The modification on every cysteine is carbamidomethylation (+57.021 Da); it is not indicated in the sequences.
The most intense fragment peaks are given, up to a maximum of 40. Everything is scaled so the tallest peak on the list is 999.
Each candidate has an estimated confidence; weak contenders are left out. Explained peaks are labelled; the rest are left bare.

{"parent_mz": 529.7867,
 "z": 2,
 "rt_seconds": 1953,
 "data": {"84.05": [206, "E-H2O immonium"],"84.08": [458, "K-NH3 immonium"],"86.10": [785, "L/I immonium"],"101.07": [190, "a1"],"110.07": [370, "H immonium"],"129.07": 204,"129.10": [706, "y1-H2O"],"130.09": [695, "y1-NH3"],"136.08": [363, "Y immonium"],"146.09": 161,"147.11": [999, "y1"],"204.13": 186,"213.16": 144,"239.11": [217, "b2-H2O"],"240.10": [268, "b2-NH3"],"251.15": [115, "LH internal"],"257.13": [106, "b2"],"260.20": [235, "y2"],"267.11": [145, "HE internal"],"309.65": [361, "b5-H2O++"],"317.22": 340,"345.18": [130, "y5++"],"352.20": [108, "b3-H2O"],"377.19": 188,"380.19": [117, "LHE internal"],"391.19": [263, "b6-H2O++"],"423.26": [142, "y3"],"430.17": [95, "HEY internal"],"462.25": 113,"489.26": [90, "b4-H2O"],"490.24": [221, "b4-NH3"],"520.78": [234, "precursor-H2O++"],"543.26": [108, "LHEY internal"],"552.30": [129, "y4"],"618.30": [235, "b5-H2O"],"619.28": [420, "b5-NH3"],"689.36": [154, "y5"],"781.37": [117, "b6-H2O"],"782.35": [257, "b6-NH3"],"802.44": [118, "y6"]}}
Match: QQLHEYIK
Posterior probability: 99%
Mods: none | Theoretical neutral mass: 1057.5556 Da | Intensity explained: 87% | Backbone bonds with an ion: 6 of 7 | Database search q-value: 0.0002 | Order not fixed by the main ion series: none

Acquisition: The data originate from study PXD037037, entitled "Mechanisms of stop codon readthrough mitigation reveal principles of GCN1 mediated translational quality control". The study's record names Caenorhabditis elegans and Homo sapiens. Protein cleavage by trypsin. MS instrument: Q Exactive HF | fragmentation: HCD.